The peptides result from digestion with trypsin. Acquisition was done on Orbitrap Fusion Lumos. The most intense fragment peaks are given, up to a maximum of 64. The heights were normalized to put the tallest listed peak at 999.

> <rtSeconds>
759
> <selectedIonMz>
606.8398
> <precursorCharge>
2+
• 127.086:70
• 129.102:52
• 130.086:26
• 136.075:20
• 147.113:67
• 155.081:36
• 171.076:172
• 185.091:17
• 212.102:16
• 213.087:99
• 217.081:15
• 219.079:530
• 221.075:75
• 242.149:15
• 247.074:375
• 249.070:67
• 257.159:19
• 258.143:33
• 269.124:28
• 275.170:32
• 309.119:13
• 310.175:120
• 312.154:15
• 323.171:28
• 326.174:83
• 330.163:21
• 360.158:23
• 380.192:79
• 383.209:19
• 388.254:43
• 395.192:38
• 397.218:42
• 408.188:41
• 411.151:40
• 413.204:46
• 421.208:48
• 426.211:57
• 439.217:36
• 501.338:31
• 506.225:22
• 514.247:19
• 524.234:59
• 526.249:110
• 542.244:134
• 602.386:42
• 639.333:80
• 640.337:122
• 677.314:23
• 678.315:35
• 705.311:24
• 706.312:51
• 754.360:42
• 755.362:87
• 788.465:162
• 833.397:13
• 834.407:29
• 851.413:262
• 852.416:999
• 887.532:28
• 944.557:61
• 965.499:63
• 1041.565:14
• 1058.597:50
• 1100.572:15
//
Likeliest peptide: GPNGVWTLLQK
Certainty: near certain, 99%
Alternatives: none found
Elemental formula: C56H89N15O15; Calculated mass: 1211.6663 Da; Mass error: -1.0 ppm; Matched intensity: 17%; Precursor neutral mass: 1211.665 Da; Order taken from the database: G1-P2
Assigned peaks: 147.113: y1, 275.170: y2, 388.254: y3, 501.338: y4, 602.386: y5, 788.465: y6, 887.532: y7, 944.557: y8, 1058.597: y9, 155.081: b2, 269.124: b3, 129.102: y1-H2O, 130.086: y1-NH3, 257.159: y2-H2O, 258.143: y2-NH3, 1041.565: y9-NH3, 309.119: b4-NH3, 408.188: b5-NH3, 127.086: a2